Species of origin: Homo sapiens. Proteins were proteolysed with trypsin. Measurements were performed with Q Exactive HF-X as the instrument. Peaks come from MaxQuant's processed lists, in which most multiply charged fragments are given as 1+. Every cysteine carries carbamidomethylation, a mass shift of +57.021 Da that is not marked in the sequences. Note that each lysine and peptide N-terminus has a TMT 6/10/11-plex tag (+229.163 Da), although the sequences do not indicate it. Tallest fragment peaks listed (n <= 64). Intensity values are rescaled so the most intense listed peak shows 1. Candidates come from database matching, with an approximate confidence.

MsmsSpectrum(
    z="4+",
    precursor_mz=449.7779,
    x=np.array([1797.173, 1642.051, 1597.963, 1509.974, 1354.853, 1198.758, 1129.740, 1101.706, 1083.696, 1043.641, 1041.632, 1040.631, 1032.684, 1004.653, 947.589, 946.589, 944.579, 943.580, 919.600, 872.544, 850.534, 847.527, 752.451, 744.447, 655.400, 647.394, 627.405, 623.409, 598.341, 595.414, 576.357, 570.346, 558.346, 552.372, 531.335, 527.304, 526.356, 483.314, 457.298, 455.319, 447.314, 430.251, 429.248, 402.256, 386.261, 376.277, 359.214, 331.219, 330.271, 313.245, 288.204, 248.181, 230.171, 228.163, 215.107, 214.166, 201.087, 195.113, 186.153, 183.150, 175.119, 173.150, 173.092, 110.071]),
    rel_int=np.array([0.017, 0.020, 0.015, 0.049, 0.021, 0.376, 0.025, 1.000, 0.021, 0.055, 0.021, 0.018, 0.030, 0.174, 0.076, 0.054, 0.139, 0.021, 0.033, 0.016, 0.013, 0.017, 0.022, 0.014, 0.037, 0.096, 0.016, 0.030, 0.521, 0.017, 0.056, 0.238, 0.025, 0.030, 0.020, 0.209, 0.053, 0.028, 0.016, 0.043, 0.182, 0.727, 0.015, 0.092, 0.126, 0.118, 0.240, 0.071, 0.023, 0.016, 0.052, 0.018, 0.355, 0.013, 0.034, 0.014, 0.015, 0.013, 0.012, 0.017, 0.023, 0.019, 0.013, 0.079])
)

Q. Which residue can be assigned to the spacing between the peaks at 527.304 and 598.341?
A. Observed 71.037, residue mass 71.037, matched to alanine (A).

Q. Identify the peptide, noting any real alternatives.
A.
1. EAPAPPKAEAK (99%)

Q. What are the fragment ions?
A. 173.092: internal-AE-CO, 195.113: internal-PP, 201.087: internal-AE, 230.171: whole tag, 331.219: a1, 359.214: b1, 376.277: y1, 402.256: a2, 430.251: b2, 447.314: y2, 455.319: internal-PK, 526.356: internal-PKA, 527.304: b3, 552.372: internal-PPK, 558.346: y3-H2O, 570.346: a4, 576.357: y3, 598.341: b4, 623.409: internal-APPK, 647.394: y4, 655.400: internal-PKAE, 752.451: internal-PPKAE, 1004.653: y5, 1083.696: y6-H2O, 1101.706: y6, 1198.758: y7